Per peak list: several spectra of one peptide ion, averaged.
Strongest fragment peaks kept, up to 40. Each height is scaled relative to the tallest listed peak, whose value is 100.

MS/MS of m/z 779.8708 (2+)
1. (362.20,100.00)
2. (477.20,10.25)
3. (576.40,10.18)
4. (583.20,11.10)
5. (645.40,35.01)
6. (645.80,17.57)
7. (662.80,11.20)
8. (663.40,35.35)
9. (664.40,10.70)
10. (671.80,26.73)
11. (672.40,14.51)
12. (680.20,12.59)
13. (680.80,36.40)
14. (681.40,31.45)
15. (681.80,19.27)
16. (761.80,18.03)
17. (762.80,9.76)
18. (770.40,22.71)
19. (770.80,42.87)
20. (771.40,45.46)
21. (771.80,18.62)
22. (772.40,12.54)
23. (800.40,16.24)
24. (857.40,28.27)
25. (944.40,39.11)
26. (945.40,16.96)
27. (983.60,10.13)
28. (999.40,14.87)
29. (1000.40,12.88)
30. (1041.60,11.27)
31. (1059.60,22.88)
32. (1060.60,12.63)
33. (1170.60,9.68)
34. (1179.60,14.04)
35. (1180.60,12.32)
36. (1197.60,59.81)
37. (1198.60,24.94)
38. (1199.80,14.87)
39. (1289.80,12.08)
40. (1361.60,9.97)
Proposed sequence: VVATEDSGHSVDSGAK
Confidence: 0.99
Matched intensity: 63%
Fragment assignments: 362.20 -> y4; 477.20 -> y5; 576.40 -> y6; 645.40 -> y13²⁺; 663.40 -> y7; 664.40 -> y7+i; 680.80 -> y14²⁺; 770.80 -> prec-H2O²⁺; 800.40 -> y8; 857.40 -> y9; 944.40 -> y10; 945.40 -> y10+i; 983.60 -> b10; 1059.60 -> y11; 1060.60 -> y11+i; 1170.60 -> y12-H2O; 1179.60 -> b12-H2O; 1180.60 -> b12-H2O+i; 1197.60 -> b12; 1198.60 -> b12+i; 1289.80 -> y13

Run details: The sample analysed here came from Danio rerio. The technique used to fragment the peptides was CID. The fragment scans are low resolution (about ±0.5 m/z).